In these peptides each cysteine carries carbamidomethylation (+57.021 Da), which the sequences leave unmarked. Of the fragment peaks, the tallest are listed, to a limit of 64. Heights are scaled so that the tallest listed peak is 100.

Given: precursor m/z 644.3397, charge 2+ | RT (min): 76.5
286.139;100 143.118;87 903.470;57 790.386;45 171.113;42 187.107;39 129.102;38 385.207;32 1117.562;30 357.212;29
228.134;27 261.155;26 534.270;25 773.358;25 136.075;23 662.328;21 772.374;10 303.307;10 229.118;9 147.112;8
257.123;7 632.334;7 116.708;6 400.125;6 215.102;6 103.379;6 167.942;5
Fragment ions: y1 +K at 147.11, y2 +N at 261.16, y4 +CI at 534.27, y5 +Q at 662.33, y6 +Q at 790.39, y7 +I at 903.47, y9 +DV at 1117.56, b2 +GI at 171.11, b3 +D at 286.14, b4 +V at 385.21, y1-H2O at 129.10, y3-NH3 at 357.21, y6-NH3 at 773.36, a2 at 143.12, int(DV-CO) at 187.11, int(DV) at 215.10, int(IN) at 228.13, int(ID) at 229.12, int(QQ) at 257.12
Call: GIDVIQQCINK (prob. 0.99)
Cleavages seen: 8 of 10
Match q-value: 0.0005
Precursor neutral mass: 1286.665 Da

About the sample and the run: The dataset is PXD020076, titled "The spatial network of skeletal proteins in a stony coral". organism=Stylophora pistillata. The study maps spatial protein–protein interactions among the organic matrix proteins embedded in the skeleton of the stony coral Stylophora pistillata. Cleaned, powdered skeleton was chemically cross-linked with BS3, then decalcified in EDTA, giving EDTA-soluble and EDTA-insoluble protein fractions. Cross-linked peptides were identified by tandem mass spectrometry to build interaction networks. Bleached skeletal powder cross-linked with BS3 (5 or 10 mM), decalcified in 0.5 M EDTA into soluble and insoluble fractions, SDS-PAGE stacked, in-gel trypsin digestion; C18 reversed-phase LC-MS/MS on Q Exactive HF, cross-link search. Conditions of this sample: material: skeleton (cleaned skeletal powder); treatment: BS3 cross-linking; extract: EDTA-soluble skeletal organic matrix. The peptides result from digestion with trypsin. Data acquired on Q Exactive HF.